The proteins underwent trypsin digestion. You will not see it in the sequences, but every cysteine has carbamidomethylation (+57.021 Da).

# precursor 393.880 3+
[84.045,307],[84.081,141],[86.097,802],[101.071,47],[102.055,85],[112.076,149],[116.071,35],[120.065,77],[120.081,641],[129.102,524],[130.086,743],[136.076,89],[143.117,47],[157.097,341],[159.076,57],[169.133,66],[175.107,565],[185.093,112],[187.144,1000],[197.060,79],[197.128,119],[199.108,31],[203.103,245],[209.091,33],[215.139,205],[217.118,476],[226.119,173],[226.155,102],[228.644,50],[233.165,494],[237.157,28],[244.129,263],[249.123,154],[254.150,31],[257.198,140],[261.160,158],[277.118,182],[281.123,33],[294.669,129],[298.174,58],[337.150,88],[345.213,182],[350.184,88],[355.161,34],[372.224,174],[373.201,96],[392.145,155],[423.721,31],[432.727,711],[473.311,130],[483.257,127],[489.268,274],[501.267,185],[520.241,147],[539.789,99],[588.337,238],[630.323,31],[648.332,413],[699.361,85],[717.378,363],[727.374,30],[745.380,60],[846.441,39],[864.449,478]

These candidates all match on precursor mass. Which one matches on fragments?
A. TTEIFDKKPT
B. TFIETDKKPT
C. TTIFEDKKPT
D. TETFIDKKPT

Option: C; peptide: TTIFEDKKPT. b and y ion matches: 10 for A, 9 for B, 13 for C and 8 for D.

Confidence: almost certain
Marked peaks:
y1	120.065
y2	217.118
y3	345.213
y4	473.311
y4^2	237.157
y5	588.337
y5^2	294.669
y6	717.378
y7	864.449
y7^2	432.727
y8^2	489.268
y9^2	539.789
b2	203.103
y1-H2O	102.055
y2-H2O	199.108
y4-NH3^2	228.644
y6-H2O	699.361
y6-H2O^2	350.184
y7-H2O	846.441
y7-H2O^2	423.721
b2-H2O	185.093
b3-H2O	298.174
a2	175.107
internal TI-CO	187.144
internal TI-H2O	197.128
internal TI	215.139
internal KP	226.155
internal IF-CO	233.165
internal DK	244.129
internal FE-CO	249.123
internal KK	257.198
internal IF	261.160
internal FE	277.118
internal DKK	372.224
internal FED	392.145
internal EDKK	501.267
internal FEDK	520.241
immonium E-H2O	84.045
immonium K-NH3	84.081
immonium L/I	86.097
immonium F	120.081